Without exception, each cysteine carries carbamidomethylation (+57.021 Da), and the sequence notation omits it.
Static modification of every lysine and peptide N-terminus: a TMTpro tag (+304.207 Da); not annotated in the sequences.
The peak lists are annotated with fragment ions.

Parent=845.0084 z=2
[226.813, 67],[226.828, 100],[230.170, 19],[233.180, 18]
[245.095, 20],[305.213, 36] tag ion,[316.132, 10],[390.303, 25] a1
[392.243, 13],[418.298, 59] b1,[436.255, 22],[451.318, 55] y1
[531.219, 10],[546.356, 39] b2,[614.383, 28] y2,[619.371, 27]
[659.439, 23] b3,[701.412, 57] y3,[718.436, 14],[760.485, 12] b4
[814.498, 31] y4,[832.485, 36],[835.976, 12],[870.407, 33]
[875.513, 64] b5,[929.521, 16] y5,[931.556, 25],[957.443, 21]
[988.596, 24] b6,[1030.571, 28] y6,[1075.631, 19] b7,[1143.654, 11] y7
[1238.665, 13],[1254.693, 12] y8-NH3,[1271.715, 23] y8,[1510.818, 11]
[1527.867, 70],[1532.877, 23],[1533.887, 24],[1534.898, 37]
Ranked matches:
1) IQITDISYK | confident, 99%
PTMs: only the fixed ones | Molecular formula: C65[13C]14H131N13[15N]4O22 | Calculated monoisotopic mass: 1688.0006 Da | Intensity explained: 47% | Backbone bonds with an ion: 8 of 8 | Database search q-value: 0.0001 | Protein: Transcriptional regulator protein Pai2 (paiB, Q6MH79) | Protein's organism: Bdellovibrio bacteriovorus | Residues the ladder does not order: none

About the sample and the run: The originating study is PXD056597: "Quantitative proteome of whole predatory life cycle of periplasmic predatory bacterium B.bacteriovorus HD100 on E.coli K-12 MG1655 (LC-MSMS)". Species sampled: Bdellovibrio bacteriovorus HD100. Recorded for this sample: strain: HD100 and K-12 MG1655; material: cell pellet; genotype: wild type; medium: Ca/HEPES buffer. Enzymatic digestion was performed using trypsin. The mass spectrometer was Orbitrap Fusion Lumos.